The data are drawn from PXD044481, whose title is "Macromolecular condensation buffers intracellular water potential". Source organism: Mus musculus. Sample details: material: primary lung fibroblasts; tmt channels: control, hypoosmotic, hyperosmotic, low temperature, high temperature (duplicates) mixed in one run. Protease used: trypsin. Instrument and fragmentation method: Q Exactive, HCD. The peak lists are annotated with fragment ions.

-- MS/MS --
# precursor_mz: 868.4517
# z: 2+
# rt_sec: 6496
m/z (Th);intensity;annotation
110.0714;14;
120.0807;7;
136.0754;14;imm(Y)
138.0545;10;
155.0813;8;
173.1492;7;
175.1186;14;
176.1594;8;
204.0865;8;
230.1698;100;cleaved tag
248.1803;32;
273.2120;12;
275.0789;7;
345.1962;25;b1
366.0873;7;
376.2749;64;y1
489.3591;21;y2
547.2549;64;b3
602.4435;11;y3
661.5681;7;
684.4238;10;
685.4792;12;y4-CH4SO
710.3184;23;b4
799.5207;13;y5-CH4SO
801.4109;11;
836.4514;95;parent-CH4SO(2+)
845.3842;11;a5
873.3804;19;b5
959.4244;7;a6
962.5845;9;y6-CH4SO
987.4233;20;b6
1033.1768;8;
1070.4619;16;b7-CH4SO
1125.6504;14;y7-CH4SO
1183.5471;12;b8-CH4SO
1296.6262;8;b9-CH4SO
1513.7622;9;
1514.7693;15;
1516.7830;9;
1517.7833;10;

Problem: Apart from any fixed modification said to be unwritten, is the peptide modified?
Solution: Yes, as follows: a TMT 6/10/11-plex tag on the N-terminus, oxidation on M7 and a TMT 6/10/11-plex tag on K10.

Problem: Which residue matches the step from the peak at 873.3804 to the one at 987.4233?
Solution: The gap equals 114.0429 and corresponds to asparagine (N), which has a residue mass of 114.0429.

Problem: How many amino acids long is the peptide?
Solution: A total of 10 residues.

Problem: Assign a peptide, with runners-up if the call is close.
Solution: [TMT6plex]-DSDYYNM[Oxidation]LLK[TMT6plex]
Reliability: 99%
Other possibilities: none

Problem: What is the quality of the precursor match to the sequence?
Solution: Referenced to the computed m/z of 868.4525, the error is -0.9 ppm.

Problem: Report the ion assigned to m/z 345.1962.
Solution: Identity of m/z 345.1962: b1 - the first residue (D), charge 1+.